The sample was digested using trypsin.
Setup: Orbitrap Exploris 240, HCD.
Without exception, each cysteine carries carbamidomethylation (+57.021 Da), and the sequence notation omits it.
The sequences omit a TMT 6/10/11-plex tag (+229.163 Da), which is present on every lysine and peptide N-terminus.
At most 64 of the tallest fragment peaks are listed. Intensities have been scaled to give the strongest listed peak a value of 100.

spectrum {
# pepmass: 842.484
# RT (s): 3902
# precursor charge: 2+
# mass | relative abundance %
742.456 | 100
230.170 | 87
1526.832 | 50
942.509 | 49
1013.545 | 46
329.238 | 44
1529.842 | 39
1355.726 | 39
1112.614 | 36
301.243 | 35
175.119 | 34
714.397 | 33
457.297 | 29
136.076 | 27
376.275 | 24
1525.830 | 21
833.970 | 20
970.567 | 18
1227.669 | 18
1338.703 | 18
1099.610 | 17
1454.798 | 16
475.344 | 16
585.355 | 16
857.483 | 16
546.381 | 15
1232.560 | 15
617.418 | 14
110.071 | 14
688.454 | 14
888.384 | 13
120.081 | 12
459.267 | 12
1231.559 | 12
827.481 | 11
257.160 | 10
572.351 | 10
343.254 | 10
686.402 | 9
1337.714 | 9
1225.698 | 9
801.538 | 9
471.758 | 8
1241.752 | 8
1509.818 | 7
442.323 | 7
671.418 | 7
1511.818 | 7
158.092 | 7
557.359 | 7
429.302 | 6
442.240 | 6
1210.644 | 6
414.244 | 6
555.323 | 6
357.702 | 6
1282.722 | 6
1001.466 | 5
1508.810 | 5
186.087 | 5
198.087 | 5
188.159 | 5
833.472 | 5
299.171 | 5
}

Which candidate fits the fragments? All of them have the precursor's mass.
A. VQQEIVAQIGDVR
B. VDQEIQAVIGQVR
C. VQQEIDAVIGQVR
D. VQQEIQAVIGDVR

VQQEIDAVIGQVR, option C. Matched b and y ions stand at 12 for A, 13 for B, 20 for C and 12 for D.

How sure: firm, 99%
Assignments: 158.092 y1-NH3 | 175.119 y1 | 186.087 int. GQ | 230.170 whole tag | 257.160 y2-NH3 | 299.171 int. IGQ | 301.243 a1 | 329.238 b1 | 429.302 a2 | 442.240 y4-NH3 | 457.297 b2 | 459.267 y4 | 555.323 y5-NH3 | 557.359 a3 | 572.351 y5 | 585.355 b3 | 671.418 y6 | 686.402 a4 | 714.397 b4 | 742.456 y7 | 827.481 b5 | 833.472 prec-H2O++ | 833.970 prec-NH3++ | 857.483 y8 | 942.509 b6 | 970.567 y9 | 1013.545 b7 | 1099.610 y10 | 1112.614 b8 | 1210.644 y11-NH3 | 1225.698 b9 | 1227.669 y11 | 1282.722 b10 | 1337.714 y12-H2O | 1338.703 y12-NH3 | 1355.726 y12